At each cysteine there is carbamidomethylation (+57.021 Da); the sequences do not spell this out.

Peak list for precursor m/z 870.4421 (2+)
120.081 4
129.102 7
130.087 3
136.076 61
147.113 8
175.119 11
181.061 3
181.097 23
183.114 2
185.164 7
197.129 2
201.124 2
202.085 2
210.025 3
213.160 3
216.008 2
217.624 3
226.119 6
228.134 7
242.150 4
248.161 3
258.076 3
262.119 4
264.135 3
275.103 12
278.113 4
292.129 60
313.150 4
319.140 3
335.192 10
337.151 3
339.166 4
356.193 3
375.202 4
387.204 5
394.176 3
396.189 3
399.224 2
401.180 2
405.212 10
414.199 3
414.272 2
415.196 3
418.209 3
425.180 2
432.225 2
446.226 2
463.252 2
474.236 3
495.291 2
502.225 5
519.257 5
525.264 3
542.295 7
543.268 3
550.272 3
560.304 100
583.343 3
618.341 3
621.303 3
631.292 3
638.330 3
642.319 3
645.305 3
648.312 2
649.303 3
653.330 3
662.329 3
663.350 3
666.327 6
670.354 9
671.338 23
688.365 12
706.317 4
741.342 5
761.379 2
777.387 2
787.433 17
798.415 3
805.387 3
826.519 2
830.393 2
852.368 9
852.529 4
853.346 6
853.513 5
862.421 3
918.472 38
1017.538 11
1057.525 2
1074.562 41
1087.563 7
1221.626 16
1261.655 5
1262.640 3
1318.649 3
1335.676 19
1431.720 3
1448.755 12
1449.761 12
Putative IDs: {"YQLNFGVMVQPQSTK": "99%"}
PTMs: none; Theoretical neutral mass: 1738.8712 Da; Mass error: -0.9 ppm; Explained intensity: 75%; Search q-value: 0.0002; Protein: Outer membrane protein beta-barrel domain-containing protein (PBR_1803, D8DUQ2); Position in protein: 505-519; Organism: Segatella baroniae; Neutral mass: 1738.870 Da
Annotated peaks: 560.304 -> y5, 136.076 -> immonium Y, 292.129 -> b2, 1074.562 -> y10, 918.472 -> y8, 671.338 -> y6-NH3, 1335.676 -> y12, 787.433 -> y7, 1221.626 -> y11, 1449.761 -> y13 iso1, 688.365 -> y6, 1448.755 -> y13, 275.103 -> b2-NH3, 1017.538 -> y9, 405.212 -> b3, 335.192 -> y3, 670.354 -> y6-H2O, 147.113 -> y1, 228.134 -> internal-LN, 542.295 -> y5-H2O, 129.102 -> y1-H2O, 226.119 -> internal-QP, 666.327 -> b5, 519.257 -> b4, 387.204 -> b3-H2O, 502.225 -> b4-NH3, 262.119 -> internal-NF, 313.150 -> internal-PQS, 120.081 -> immonium F, 706.317 -> b6-NH3, 375.202 -> internal-LNF, 242.150 -> internal-QL, 130.087 -> y1-NH3, 1318.649 -> y12-NH3, 414.199 -> internal-PQST, 319.140 -> internal-NFG, 264.135 -> a2, 805.387 -> b7-NH3, 418.209 -> internal-NFGV, 248.161 -> y2, 649.303 -> b5-NH3, 356.193 -> internal-QLN, 1431.720 -> y13-NH3, 638.330 -> a5, 648.312 -> b5-H2O, 1057.525 -> y10-NH3, 432.225 -> internal-LNFG, 446.226 -> y4-NH3, 463.252 -> y4

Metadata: In terms of species, the sample is from Segatella baroniae B14. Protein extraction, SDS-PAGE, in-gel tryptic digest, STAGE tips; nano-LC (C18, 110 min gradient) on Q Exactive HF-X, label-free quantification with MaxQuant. Digestion of the proteins employed trypsin. Fragment ions were generated by HCD.